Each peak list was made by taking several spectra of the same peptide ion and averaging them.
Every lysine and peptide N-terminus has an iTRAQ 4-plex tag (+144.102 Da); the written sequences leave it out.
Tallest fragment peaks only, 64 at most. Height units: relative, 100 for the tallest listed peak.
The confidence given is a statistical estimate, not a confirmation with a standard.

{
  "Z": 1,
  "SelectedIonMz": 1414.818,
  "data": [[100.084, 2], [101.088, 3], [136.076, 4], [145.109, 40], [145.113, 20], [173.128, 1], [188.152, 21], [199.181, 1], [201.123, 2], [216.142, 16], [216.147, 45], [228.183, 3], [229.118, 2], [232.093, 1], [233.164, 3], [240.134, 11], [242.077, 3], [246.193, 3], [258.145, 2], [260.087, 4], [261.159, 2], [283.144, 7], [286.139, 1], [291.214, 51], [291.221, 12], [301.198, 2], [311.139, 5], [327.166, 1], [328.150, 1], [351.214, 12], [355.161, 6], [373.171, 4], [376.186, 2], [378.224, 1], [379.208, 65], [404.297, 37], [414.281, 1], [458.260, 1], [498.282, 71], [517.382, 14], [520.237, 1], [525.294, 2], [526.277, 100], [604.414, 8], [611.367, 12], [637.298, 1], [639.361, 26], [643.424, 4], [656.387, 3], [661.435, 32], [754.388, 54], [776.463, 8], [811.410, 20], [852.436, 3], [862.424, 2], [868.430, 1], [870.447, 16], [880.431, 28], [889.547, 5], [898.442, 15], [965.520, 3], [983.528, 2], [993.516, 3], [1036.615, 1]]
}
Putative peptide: AYFLDGSLLK - 0.99
Intensity explained: 89% | Order not fixed by the main ion series: none
Fragment ions:
  136.076 Y immonium
  145.109 whole tag
  173.128 int SL-CO
  188.152 a1
  201.123 int SL
  216.147 b1
  229.118 int LD
  233.164 int FL-CO
  240.134 int GSL-H2O
  242.077 int DGS-H2O
  258.145 int GSL
  260.087 int DGS
  261.159 int FL
  283.144 int YF-CO
  286.139 int LDG
  291.214 y1
  311.139 int YF
  351.214 a2
  373.171 int LDGS
  376.186 int FLD
  379.208 b2
  404.297 y2
  498.282 a3
  517.382 y3
  526.277 b3
  604.414 y4
  611.367 a4
  639.361 b4
  643.424 y5-H2O
  661.435 y5
  754.388 b5
  776.463 y6
  811.410 b6
  870.447 a7
  880.431 b7-H2O
  889.547 y7
  898.442 b7
  993.516 b8-H2O
  1036.615 y8

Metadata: The sample was sourced from Plasmodium falciparum. The peptide ions were fragmented by HCD.